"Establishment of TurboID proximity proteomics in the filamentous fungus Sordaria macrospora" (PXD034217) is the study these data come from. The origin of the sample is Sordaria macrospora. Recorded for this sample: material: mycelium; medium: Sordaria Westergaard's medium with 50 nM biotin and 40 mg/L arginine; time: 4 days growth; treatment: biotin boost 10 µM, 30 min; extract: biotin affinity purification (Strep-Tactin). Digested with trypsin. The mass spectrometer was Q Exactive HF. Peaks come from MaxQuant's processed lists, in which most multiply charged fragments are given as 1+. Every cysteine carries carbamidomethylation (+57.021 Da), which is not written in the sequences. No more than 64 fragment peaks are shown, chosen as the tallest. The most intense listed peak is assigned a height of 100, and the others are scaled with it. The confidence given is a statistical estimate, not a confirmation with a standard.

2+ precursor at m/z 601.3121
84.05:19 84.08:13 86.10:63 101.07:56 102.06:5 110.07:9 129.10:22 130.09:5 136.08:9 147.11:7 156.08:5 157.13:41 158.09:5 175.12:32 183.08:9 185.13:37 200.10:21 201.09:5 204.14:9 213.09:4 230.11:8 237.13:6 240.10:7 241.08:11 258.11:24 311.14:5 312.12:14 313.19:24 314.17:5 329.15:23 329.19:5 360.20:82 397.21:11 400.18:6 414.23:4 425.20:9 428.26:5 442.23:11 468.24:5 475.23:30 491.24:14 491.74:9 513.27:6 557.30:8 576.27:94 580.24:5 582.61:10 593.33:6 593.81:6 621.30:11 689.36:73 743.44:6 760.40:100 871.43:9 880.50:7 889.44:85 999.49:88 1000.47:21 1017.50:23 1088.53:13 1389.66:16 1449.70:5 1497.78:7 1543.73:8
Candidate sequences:
#1 LAQEALTDGQR | 99%
Chemical formula: C49H84N16O19
Calculated monoisotopic mass: 1200.6099 Da
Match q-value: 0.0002
Taxon: Sordaria macrospora
Residues whose order the peaks leave open: G9-Q10
Annotation: 84.05 immonium E-H2O, 86.10 immonium L/I, 101.07 immonium Q, 102.06 immonium E, 157.13 a2, 158.09 y1-NH3, 175.12 y1, 183.08 int. EA-H2O, 185.13 b2, 200.10 int. AQ, 201.09 int. EA, 230.11 int. QE-CO, 240.10 int. QE-H2O, 258.11 int. QE, 311.14 int. AQE-H2O, 313.19 b3, 314.17 int. EAL, 329.15 int. AQE, 360.20 y3, 400.18 int. AQEA, 414.23 a4, 425.20 b4-NH3, 442.23 b4, 475.23 y4, 513.27 b5, 576.27 y5, 689.36 y6, 760.40 y7, 871.43 y8-H2O, 889.44 y8, 999.49 y9-H2O, 1000.47 y9-NH3, 1017.50 y9, 1088.53 y10